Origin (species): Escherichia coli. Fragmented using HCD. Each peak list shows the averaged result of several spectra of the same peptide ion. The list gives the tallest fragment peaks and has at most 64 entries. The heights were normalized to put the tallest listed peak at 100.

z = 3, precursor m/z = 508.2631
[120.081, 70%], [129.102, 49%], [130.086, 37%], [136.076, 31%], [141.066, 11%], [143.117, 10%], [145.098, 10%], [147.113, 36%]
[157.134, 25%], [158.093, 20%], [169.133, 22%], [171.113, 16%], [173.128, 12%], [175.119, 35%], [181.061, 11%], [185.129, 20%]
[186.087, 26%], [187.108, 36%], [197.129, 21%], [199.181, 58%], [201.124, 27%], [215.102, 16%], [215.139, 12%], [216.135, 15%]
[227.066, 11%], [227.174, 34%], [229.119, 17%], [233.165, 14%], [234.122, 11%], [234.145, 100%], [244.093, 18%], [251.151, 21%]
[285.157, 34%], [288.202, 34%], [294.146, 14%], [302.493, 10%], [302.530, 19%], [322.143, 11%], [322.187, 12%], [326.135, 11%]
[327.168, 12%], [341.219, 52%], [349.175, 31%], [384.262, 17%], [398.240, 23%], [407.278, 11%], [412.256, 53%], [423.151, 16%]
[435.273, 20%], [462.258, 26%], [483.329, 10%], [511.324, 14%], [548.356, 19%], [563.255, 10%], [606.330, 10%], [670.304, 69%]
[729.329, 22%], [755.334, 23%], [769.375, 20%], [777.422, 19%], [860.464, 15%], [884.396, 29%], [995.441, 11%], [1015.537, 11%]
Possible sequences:
1. LINAVQDVY(no2)LDSK (99%)
Modifications: nitration on Y9 | Chemical formula: C66H107N17O24 | Explained intensity: 64% | Bonds covered: 11 of 12 | Protein's organism: Escherichia coli | Order not fixed by the main ion series: none
Assignments: y1+ (147.113); y2+ (234.145); y3+ (349.175); y4+ (462.258); y5+ (670.304); y6+ (769.375); y7+ (884.396); b2+ (227.174); b3+ (341.219); b4+ (412.256); b5+ (511.324); y1-H2O+ (129.102); y1-NH3+ (130.086); y2-H2O+ (216.135); y8-NH3+ (995.441); a2+ (199.181); a4+ (384.262); a5+ (483.329); internal-AV-CO (143.117); internal-NA-CO (158.093); internal-AV (171.113); internal-NA (186.087); internal-DV-CO (187.108); internal-LD-CO (201.124); internal-DV (215.102); internal-LD (229.119); internal-QD (244.093); internal-NAV (285.157); internal-Y(no2)L-CO (294.146); internal-Y(no2)L (322.143); internal-INAV (398.240); internal-DVY(no2) (423.151); immonium Y (136.076)